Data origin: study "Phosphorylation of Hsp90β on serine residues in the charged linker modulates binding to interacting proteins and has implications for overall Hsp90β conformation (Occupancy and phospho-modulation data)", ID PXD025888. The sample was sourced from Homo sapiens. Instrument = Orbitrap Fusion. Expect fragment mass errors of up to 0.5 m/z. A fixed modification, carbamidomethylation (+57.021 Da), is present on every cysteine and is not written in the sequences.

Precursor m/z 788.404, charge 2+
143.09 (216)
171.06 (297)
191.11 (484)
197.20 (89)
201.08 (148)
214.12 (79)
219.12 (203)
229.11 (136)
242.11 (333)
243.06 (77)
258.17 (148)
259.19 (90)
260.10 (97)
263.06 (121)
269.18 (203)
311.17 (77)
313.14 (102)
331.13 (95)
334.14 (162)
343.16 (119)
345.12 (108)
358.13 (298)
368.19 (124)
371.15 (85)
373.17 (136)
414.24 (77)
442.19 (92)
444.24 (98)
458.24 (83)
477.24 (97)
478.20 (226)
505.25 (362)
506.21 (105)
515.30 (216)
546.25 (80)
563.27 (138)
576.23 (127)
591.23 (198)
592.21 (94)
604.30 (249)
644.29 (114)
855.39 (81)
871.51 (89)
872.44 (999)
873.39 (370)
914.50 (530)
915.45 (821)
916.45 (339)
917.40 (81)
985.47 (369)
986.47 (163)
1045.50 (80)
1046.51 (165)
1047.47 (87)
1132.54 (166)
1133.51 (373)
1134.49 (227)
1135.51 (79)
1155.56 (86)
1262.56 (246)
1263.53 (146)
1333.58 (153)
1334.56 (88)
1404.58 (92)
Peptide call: AFDSGIIPMEFVNK(+8.01)
Estimated probability: 0.99
Modified residues: a heavy SILAC label on K14
Chemical formula: C66[13C]6H110N14[15N]2O21S
Intensity explained: 41%
Bond coverage: 10 of 13
Order taken from the database: A1-F2, P8-M9, N13-K14
Ion assignments: 191.11 is a2 | 201.08 is b2-H2O | 219.12 is b2 | 269.18 is y2 | 334.14 is b3 | 368.19 is y3 | 478.20 is b5 | 515.30 is y4 | 563.27 is a6 | 591.23 is b6 | 592.21 is b6 isotope | 644.29 is y5 | 855.39 is y7-NH3 | 872.44 is y7 | 873.39 is y7 isotope | 914.50 is b9-H2O | 985.47 is y8 | 986.47 is y8 isotope | 1155.56 is y10 | 1404.58 is b13-NH3